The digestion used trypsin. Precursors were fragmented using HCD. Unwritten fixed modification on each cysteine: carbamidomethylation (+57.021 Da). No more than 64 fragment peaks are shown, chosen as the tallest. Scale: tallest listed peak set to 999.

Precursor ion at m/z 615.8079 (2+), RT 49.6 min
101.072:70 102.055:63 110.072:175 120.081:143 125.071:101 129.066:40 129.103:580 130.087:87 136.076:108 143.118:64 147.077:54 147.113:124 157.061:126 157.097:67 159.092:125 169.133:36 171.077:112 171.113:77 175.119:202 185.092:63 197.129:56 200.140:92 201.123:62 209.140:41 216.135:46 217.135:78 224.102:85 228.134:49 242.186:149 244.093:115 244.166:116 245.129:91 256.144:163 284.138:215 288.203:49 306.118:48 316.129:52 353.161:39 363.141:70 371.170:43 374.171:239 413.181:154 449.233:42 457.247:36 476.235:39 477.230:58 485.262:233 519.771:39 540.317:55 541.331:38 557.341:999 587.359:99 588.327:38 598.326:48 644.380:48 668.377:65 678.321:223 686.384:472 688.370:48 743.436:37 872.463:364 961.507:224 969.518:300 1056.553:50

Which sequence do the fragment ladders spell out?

The precursor's neutral mass is 1229.601 Da, given m/z 615.8079 and charge 2+.

y series, read from the C-terminus, starting from water plus a proton (19.018):
y1 175.119: +156.101 = R
y2 288.203: +113.084 = L/I
y(n) 557.341: +269.138 = an unassigned stretch
y(n) 686.384: +129.043 = E
y(n) 872.463: +186.079 = W
y(n) 969.518: +97.055 = P
y(n) 1056.553: +87.035 = S
From the last y ion to the intact peptide (MH+): 174.06 = tentatively S + S

So far the sequence reads [gap 174.06]SPWE[gap 269.138]LR, with masses in place of the unread parts. I and L are not distinguished.

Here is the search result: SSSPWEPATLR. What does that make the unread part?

SS weighs 174.064, for the gap of 174.06.
PAT weighs 269.138, for the gap of 269.138.
Its calculated mass is 1229.604 Da, and the precursor gives 1229.601.

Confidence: 99%
Interpreted peaks: y(5) = 557.341, y(6) = 686.384, y(7) = 872.463, y(8) = 969.518, y(8)^2+ = 485.262, PW internal = 284.138, y(1) = 175.119, PW-28 internal = 256.144, PWE internal = 413.181, b(2)-18 = 157.061, Imm-W = 159.092, b(3)-18 = 244.093, SP-28 internal = 157.097, y(6)-18 = 668.377, SP internal = 185.092, Imm-E = 102.055, y(5)-17 = 540.317, a(2) = 147.077, WE internal = 316.129, y(9) = 1056.553, y(2) = 288.203, SPW internal = 371.170, y(9)-18^2+ = 519.771, SPW-18 internal = 353.161